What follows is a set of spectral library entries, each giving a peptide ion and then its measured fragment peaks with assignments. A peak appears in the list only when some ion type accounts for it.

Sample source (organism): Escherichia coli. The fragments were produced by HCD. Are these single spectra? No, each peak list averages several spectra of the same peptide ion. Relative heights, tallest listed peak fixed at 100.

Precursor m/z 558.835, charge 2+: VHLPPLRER
84.045 [4] <E-H2O immonium>
86.097 [20] <L/I immonium>
102.055 [4] <E immonium>
110.072 [16] <H immonium>
112.087 [4] <R-NH3 immonium>
158.092 [4] <y1-NH3>
175.119 [30] <y1>
209.140 [8] <a2>
223.155 [4] <internal HL-CO>
237.135 [100] <b2>
251.150 [8] <internal HL>
332.206 [8] <b3-H2O>
350.219 [59] <b3>
384.230 [24] <y6++>
440.771 [7] <y7++>
509.301 [5] <y8++>
593.343 [5] <internal PPLRE>
670.400 [4] <y5>
749.441 [5] <y6-H2O>
750.426 [19] <y6-NH3>
767.452 [48] <y6>
863.515 [6] <y7-NH3>
880.537 [10] <y7>
914.556 [2] <a8>
942.552 [4] <b8>
Reliability: 0.99

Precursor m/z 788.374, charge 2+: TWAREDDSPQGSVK
129.103 [47] <y1-H2O>
130.086 [36] <y1-NH3>
147.113 [62] <y1>
226.119 [18] <internal PQ>
246.181 [32] <y2>
260.140 [20] <a2>
288.134 [20] <b2>
333.213 [16] <y3>
390.235 [32] <y4>
615.346 [24] <y6>
622.273 [13] <b11++>
644.803 [11] <y12++>
656.782 [17] <b12-H2O++>
702.380 [64] <y7>
759.339 [25] <b6>
779.375 [59] <parent-H2O++>
779.864 [80] <parent-NH3++>
817.400 [15] <y8>
874.370 [100] <b7>
961.401 [57] <b8>
1044.448 [13] <y10-NH3>
1061.470 [12] <y10>
1186.507 [26] <b10>
1243.537 [14] <b11>
1312.546 [15] <b12-H2O>
1330.563 [23] <b12>
1401.629 [25] <a13>
1429.627 [23] <b13>
Reliability: 0.99

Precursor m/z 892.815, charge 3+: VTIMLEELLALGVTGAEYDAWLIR
129.066 [6] <internal GA>
136.077 [12] <Y immonium>
159.077 [18] <internal TG>
159.093 [12] <W immonium>
173.130 [22] <a2>
175.120 [68] <y1>
183.114 [19] <b2-H2O>
201.125 [36] <b2>
215.140 [15] <internal TI>
288.204 [27] <y2>
296.198 [58] <b3-H2O>
401.289 [37] <y3>
587.370 [36] <y4>
658.407 [94] <y5>
773.433 [46] <y6>
929.500 [24] <b8>
936.498 [78] <y7>
1065.536 [53] <y8>
1136.572 [39] <y9>
1193.602 [100] <y10>
1294.648 [72] <y11>
Reliability: 0.99